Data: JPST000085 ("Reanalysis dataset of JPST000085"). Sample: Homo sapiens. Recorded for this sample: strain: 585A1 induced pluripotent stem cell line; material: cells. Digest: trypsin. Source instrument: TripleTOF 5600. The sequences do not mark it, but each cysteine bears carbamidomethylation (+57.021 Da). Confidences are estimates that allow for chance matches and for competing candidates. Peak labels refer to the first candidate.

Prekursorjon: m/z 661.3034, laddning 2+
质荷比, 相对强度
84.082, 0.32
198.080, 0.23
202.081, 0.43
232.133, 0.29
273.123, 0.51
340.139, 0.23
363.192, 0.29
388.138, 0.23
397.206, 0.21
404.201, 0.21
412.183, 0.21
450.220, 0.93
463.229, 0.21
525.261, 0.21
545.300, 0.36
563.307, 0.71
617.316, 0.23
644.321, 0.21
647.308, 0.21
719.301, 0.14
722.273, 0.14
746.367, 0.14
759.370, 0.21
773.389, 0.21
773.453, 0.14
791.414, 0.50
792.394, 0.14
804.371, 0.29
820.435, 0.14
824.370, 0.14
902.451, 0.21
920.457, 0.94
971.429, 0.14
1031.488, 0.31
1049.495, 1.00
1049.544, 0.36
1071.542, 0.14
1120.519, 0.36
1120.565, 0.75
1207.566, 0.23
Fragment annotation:
- y3 +SEK, 363.192
- y4 +S, 450.220
- y5 +L, 563.307
- y7 +EV, 791.414
- y8 +E, 920.457
- y9 +E, 1049.495
- y9^2, 525.261
- y10 +A, 1120.519
- y11 +S, 1207.566
- b2 +NS, 202.081
- b3 +A, 273.123
- y5-18, 545.300
- y7-18, 773.389
- y8-18, 902.451
- y9-18, 1031.488
- imm. K-17, 84.082
Interpretation: NSAEEEVLSSEK
Estimated probability: 90%
Other contenders: nothing close
Modified residues: none
Chemical formula: C53H88N14O25
Calculated mass: 1320.6045 Da
Error: -9.3 ppm
Matched intensity: 58%
Bonds covered: 8 of 11
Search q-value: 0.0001
Protein: PHD finger protein 14 (PHF14, O94880)
Protein positions: 83-94
Neutral mass: 1320.592 Da